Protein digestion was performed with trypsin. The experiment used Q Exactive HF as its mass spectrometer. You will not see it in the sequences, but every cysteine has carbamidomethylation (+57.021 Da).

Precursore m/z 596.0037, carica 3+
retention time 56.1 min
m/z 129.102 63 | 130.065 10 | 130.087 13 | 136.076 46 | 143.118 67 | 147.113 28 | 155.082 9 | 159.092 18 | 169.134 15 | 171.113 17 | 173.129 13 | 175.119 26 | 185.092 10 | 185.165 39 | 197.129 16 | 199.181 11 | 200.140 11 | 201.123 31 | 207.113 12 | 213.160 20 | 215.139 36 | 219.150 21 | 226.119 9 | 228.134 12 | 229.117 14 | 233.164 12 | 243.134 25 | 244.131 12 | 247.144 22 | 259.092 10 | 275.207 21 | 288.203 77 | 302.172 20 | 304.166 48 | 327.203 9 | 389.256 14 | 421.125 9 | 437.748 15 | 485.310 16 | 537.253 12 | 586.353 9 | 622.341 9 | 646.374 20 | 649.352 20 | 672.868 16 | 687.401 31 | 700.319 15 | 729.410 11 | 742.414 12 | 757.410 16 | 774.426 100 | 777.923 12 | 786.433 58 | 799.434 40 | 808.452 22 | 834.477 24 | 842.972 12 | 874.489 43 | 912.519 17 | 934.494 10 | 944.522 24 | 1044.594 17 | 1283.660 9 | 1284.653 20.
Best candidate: GIDKTVQGLVEELEKK, strong
Formula: C78H136N20O27 | Theoretical neutral mass: 1784.9884 Da | Precursor error: +0.5 ppm | Backbone bonds with an ion: 7 of 15 | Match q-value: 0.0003 | Stretches of unproven order: G1-I2, D3-Q7, V10-E11, E12-E14
Labelled peaks:
- 129.102: y1-H2O
- 130.087: y1-NH3
- 143.118: a2
- 147.113: y1
- 171.113: b2
- 275.207: y2
- 437.748: y7++
- 646.374: y5
- 742.414: b7
- 757.410: y6-H2O
- 799.434: b8
- 808.452: y14++
- 874.489: y7
- 912.519: b9
- 1044.594: y9